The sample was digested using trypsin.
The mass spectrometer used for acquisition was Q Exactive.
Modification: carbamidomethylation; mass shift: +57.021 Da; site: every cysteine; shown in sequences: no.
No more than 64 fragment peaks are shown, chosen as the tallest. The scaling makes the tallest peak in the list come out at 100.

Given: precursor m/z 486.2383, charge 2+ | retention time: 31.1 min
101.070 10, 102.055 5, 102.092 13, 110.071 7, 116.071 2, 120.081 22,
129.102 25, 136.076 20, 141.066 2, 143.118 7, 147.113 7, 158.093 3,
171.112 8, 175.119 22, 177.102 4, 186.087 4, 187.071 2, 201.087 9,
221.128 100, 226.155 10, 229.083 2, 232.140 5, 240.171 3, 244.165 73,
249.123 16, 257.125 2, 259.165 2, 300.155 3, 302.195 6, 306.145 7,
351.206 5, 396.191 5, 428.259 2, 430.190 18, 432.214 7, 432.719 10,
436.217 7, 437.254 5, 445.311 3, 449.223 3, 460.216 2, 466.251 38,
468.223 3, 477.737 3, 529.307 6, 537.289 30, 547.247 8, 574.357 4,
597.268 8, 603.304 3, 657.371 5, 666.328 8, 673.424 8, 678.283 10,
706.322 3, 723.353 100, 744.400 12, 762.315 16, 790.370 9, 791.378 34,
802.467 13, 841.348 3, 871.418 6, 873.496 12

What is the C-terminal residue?
Arginine, R.

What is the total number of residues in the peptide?
Length: 9 residues.

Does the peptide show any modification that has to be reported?
No modification to report.

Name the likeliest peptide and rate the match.
TFGEAPHGR (high)

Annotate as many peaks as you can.
ion	m/z
y1	175.119
y2	232.140
y4	466.251
y5	537.289
y6	666.328
y7	723.353
b2	249.123
b3	306.145
y1-NH3	158.093
y4-NH3	449.223
y7-NH3	706.322
a2	221.128
internal GE	187.071
internal EA	201.087
immonium E	102.055
immonium H	110.071
immonium F	120.081

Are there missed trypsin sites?
Zero.

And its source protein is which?
Sex-regulated protein janus-B (ocn, Q9Y170), residues 113 to 121; number of other genes with the same peptide: 1.

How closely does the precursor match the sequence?
The calculated m/z is 486.2383, so the error is 0.0 ppm.